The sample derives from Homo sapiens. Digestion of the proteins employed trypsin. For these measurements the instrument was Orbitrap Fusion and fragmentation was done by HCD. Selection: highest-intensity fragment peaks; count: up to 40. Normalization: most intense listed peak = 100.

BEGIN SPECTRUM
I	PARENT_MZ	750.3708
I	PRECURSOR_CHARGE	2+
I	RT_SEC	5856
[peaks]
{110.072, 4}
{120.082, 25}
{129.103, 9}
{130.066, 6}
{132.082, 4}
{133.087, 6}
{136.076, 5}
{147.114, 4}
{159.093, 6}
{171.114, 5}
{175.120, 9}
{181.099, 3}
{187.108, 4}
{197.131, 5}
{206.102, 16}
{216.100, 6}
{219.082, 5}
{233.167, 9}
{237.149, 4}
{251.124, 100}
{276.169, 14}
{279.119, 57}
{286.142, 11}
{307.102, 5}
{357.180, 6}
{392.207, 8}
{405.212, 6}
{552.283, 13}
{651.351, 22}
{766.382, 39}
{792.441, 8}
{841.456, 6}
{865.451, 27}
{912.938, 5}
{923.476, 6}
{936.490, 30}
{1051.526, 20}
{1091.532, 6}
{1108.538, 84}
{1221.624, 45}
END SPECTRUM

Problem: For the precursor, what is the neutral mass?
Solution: 1498.727 Da. Working: subtract the proton mass 1.00728 from the m/z, then multiply by 2.

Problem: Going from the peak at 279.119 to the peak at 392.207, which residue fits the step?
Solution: The gap equals 113.088 and corresponds to leucine or isoleucine (L/I), which has a residue mass of 113.084.

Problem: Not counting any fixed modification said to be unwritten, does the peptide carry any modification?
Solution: The answer is no.

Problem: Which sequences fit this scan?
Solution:
* MFLGDAVDVFETR: 99%

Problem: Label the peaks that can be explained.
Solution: 175.12: y1 +R; 276.17: y2 +T; 405.21: y3 +E; 552.28: y4 +F; 651.35: y5 +V; 766.38: y6 +D; 865.45: y7 +V; 936.49: y8 +A; 1051.53: y9 +D; 1108.54: y10 +G; 1221.62: y11 +L; 279.12: b2 +MF; 392.21: b3 +L; 251.12: a2; 171.11: internal-LG; 286.14: internal-LGD; 357.18: internal-LGDA; 120.08: imm. F

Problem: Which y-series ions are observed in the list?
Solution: y1, y2, y3, y4, y5, y6, y7, y8, y9, y10 and y11.

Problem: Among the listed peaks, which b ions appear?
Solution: b2 and b3.